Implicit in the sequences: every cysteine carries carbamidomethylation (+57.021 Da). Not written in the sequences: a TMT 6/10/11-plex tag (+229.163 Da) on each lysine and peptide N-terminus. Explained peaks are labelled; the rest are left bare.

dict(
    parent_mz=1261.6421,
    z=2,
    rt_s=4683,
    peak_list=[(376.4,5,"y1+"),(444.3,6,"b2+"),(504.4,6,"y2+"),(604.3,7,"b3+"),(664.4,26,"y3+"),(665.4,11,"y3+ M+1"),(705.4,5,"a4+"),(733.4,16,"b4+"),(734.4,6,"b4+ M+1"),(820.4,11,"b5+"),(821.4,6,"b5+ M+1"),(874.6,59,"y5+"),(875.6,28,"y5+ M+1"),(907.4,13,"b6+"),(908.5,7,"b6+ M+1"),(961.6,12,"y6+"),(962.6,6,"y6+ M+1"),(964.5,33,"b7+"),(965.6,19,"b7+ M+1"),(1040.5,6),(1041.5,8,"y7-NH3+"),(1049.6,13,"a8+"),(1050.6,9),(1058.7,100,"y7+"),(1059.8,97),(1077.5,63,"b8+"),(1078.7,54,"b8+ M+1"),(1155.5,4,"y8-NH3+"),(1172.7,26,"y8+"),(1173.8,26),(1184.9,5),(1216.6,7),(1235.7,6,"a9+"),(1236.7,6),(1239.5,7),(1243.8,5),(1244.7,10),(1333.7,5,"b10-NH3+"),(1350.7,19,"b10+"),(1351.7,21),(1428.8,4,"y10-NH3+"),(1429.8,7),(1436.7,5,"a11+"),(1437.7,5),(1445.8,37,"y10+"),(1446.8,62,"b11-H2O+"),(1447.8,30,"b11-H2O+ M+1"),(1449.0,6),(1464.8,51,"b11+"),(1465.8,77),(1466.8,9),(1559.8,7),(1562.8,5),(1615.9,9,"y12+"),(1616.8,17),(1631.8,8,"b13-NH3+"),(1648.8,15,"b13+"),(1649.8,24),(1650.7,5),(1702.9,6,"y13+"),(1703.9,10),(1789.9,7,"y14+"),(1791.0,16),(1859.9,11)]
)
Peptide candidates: {"TICESSGIWSNPSPICQK": "99%"}
Modifications: only the fixed ones
Matched intensity: 67%
Backbone bonds with an ion: 14 of 17
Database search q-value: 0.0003
Protein match: L-selectin (SELL, P14151)
Neutral mass: 2521.270 Da

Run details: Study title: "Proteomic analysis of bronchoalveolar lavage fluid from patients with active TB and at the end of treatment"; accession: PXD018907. Sample species: Homo sapiens. Sample details: material: bronchoalveolar lavage fluid supernatant; mixed groups: active TB pretreatment and end of treatment in one TMT set; extract: albumin and IgG depleted, C18 StageTip fractionated peptides; fraction: fraction 7. Proteins were proteolysed with trypsin. The mass spectrometer used was Orbitrap Fusion Lumos, with CID as the fragmentation method. Expect fragment mass errors of up to 0.5 m/z.